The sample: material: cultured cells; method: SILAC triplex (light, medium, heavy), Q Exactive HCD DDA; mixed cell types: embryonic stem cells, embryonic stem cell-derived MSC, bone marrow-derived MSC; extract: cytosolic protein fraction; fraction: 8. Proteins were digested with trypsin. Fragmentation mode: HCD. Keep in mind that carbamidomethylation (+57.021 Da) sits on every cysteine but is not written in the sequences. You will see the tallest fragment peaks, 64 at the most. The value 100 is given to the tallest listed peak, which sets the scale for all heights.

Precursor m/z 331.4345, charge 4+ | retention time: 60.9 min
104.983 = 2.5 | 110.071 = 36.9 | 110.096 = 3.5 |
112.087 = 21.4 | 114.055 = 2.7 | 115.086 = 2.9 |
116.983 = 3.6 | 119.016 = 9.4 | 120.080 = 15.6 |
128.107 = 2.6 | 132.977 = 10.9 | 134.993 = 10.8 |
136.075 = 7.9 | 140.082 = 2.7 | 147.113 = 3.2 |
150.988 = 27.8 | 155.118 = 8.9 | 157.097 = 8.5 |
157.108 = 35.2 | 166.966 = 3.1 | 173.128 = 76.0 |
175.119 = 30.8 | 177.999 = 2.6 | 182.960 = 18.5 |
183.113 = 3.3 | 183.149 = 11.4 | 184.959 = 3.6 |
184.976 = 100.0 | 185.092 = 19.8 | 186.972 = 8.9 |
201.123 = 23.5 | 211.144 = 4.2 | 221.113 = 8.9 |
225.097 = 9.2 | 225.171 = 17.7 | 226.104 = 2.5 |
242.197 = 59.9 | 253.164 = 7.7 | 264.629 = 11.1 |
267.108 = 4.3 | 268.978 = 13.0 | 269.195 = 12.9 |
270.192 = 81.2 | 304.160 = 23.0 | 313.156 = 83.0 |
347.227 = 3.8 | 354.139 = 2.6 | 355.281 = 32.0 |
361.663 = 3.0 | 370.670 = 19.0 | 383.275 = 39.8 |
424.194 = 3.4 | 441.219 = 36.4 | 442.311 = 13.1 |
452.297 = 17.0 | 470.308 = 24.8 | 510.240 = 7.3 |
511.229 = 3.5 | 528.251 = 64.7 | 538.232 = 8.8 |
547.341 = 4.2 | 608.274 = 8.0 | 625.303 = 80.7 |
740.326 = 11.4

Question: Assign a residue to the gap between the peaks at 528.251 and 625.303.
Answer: Gap of 97.052 observed, consistent with residue mass 97.053 for proline (P).

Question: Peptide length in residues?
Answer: Residue count: 11.

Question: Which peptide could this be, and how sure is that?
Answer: RLLSLDPSHER (near certain)

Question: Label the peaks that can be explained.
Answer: 110.07 imm H, 112.09 imm R-NH3, 157.10 internal PS-CO, 157.11 y_1-H2O, 173.13 internal LS-CO, 175.12 y_1, 183.11 internal LS-H2O, 185.09 internal PS, 201.12 internal LS, 221.11 y_3++, 225.10 internal SH, 242.20 a_2, 253.16 b_2-NH3, 264.63 y_4++, 267.11 internal HE, 270.19 b_2, 304.16 y_2, 313.16 y_5++, 354.14 internal SHE, 355.28 a_3, 361.66 y_6-H2O++, 370.67 y_6++, 383.28 b_3, 424.19 y_3-NH3, 441.22 y_3, 442.31 a_4, 452.30 b_4-H2O, 470.31 b_4, 510.24 y_4-H2O, 511.23 y_4-NH3, 528.25 y_4, 608.27 y_5-NH3, 625.30 y_5, 740.33 y_6

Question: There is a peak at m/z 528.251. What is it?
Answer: m/z 528.251 is labelled y_4, which refers to the last 4 residues (SHER), charge 1+.